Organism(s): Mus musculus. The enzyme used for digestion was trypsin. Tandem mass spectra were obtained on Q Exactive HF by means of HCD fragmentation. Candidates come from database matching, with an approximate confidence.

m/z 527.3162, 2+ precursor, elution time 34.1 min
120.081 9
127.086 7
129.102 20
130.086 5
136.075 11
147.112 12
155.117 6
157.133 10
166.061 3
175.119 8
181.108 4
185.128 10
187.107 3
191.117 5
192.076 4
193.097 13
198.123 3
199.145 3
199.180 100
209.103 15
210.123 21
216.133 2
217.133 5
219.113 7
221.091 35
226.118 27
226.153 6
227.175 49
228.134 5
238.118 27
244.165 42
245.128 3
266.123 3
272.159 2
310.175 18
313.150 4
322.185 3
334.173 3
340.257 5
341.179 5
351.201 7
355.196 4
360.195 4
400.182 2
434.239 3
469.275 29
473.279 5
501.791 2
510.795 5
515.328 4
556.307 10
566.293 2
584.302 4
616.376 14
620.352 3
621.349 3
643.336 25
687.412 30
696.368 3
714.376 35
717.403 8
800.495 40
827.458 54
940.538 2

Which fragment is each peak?
y(1): 147.11
y(2): 244.17
y(4): 469.28
y(5): 556.31
y(6): 643.34
y(7): 714.38
y(8): 827.46
y(9): 940.54
b(2): 227.18
b(3): 340.26
y(1)-18: 129.10
y(1)-17: 130.09
y(2)-18: 226.15
y(3)-17: 355.20
y(7)-18: 696.37
a(2): 199.18
LA-28 internal: 157.13
LA internal: 185.13
PQ-28 internal: 198.12
PQ internal: 226.12
LAS internal: 272.16
SPQ internal: 313.15
SSPQ internal: 400.18

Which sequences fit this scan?
LILASSPQPK
Confidence in the match: very strong

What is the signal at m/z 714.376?
Assignment for m/z 714.376: y(7), i.e. the last 7 residues (ASSPQPK), charge 1+.

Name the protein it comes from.
Protein FAM193A (Fam193a, Q8CGI1), residues 1146 to 1155.

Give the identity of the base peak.
m/z: 199.180 | Ion: a(2) | Description: the first 2 residues (LI), charge 1+, minus CO

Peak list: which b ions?
b2 and b3.